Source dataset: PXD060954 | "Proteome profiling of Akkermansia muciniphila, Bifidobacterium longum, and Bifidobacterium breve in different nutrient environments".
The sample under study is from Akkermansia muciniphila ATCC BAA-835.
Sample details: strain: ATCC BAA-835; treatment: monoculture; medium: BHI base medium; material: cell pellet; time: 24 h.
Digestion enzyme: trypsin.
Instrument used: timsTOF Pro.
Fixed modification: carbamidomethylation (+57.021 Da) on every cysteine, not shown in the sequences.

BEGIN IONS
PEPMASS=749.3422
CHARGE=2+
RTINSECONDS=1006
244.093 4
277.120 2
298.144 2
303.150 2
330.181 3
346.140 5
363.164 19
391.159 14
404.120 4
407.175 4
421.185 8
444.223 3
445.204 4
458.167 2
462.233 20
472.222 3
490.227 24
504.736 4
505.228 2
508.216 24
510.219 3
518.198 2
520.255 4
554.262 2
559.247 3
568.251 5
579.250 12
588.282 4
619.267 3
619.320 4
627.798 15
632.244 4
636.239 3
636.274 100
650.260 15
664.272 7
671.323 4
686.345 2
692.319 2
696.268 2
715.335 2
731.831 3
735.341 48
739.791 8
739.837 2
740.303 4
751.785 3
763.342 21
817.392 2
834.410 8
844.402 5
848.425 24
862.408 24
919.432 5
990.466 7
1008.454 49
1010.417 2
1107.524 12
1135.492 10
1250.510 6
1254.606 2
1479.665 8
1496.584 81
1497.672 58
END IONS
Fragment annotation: 636.274: y7, 1497.672: precursor, 1008.454: y10, 735.341: y8, 508.216: y5, 862.408: b8, 490.227: b5, 848.425: y9, 763.342: b7, 462.233: a5, 363.164: a4, 627.798: y12++, 650.260: b6, 391.159: b4, 579.250: y6, 1107.524: y11, 421.185: y4, 834.410: a8, 990.466: b10, 919.432: b9, 844.402: b8-H2O, 407.175: int. FVC, 504.736: y10++, 244.093: b3, 520.255: int. FVCL, 632.244: b6-H2O, 472.222: b5-H2O, 692.319: y13++, 554.262: y11++
Top hit: GGEFVCLVGASGCGK (prob. 0.99)
Modified residues: only the fixed ones; Share of listed intensity explained: 73%; Organism: Akkermansia muciniphila; Residues whose order the peaks leave open: G12-K15